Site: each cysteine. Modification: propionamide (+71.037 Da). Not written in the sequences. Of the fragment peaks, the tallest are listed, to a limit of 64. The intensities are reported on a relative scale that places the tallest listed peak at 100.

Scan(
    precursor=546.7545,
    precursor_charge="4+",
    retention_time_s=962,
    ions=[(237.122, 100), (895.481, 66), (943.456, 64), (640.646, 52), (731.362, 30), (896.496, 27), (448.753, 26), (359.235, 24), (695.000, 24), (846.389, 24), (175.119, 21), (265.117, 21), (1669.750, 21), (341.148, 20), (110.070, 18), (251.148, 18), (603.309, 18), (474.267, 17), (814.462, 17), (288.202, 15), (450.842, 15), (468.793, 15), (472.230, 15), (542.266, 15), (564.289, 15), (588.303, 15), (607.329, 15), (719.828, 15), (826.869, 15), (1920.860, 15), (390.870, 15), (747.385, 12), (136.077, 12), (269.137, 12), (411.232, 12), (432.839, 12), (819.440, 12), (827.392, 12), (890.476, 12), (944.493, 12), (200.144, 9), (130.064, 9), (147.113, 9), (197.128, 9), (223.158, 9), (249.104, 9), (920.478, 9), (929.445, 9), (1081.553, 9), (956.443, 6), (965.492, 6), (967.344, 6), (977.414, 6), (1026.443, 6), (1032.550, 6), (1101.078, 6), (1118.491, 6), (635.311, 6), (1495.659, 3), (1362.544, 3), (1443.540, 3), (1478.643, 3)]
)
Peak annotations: 110.070 [imm H] | 136.077 [imm Y] | 175.119 [y1] | 237.122 [a2] | 251.148 [LH internal] | 265.117 [b2] | 288.202 [y2] | 341.148 [PDQ internal] | 359.235 [y3] | 472.230 [y8++] | 474.267 [y4] | 603.309 [y5] | 695.000 [y16+++] | 731.362 [y6] | 826.869 [y13-NH3++] | 846.389 [y7] | 943.456 [y8] | 1669.750 [y13]
ID: TYLHQWTCHPDQEDAIR
Confidence: very high
Mods: only the fixed ones
Precursor mass error: +1.6 ppm
Protein's organism: Dicentrarchus labrax
Observed mass: 2182.989 Da
Stretches of unproven order: L3-H4, Q5-H9

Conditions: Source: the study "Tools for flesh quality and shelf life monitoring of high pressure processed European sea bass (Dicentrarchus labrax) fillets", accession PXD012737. The sample analysed here came from Dicentrarchus labrax. Sample details: run type: pooled QC. Cleaved with trypsin. Instrument = TripleTOF 5600.